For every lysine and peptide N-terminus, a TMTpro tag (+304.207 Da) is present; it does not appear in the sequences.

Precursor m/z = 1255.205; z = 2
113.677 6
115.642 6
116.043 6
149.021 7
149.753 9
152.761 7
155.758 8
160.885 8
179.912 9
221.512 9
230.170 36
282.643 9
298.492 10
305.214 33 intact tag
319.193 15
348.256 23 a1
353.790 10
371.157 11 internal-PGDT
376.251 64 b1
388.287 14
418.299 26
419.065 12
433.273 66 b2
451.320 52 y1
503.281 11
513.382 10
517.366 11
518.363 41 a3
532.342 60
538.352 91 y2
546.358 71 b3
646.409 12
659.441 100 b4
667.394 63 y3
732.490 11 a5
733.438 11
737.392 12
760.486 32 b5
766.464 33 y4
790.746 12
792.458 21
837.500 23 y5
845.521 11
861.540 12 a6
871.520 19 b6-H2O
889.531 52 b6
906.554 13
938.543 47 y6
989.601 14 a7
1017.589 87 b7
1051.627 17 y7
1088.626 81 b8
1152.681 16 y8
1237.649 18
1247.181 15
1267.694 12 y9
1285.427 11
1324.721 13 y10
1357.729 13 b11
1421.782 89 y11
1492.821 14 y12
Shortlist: {"AGLLTEQAPGDTLTAVESK": 0.99}
Modified residues: only the fixed ones | Chemical formula: C97[13C]14H187N23[15N]4O37 | Calculated monoisotopic mass: 2508.3932 Da | Matched intensity: 73% | Bond coverage: 18 of 18 | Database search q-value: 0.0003 | Neutral mass: 2508.395 Da

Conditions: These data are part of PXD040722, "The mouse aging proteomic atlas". Sample organism: Mus musculus. Experimental condition: strain: C57BL/6J; genotype: wild type; mixed in run: ages 6, 15, 24 and 30 months. The digesting enzyme was trypsin. The measurements were made on Orbitrap Fusion Lumos.